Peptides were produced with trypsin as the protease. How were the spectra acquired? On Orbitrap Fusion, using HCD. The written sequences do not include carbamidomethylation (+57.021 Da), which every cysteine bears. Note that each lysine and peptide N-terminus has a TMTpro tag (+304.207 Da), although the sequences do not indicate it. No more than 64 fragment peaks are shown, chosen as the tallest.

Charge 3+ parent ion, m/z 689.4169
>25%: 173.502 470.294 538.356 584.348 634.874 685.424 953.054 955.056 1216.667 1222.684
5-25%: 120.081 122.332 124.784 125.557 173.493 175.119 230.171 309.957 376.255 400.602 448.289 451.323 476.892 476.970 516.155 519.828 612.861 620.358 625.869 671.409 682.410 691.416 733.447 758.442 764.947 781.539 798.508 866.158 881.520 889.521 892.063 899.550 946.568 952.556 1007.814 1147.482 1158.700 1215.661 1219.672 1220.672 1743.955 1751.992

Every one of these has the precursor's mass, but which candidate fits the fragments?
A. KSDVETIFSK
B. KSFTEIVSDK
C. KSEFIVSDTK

A, which is KSDVETIFSK. Tally of matched b and y ions: 11 for A, 1 for B and 1 for C.

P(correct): 99%
Annotation: imm. F 120.081; y(1)+ 451.323; b(3)++ 470.294; b(4)++ 519.828; y(2)+ 538.356; b(5)++ 584.348; b(6)-H2O++ 625.869; b(6)++ 634.874; b(7)-H2O++ 682.410; y(3)+ 685.424; b(7)++ 691.416; b(8)++ 764.947; y(4)+ 798.508; y(5)+ 899.550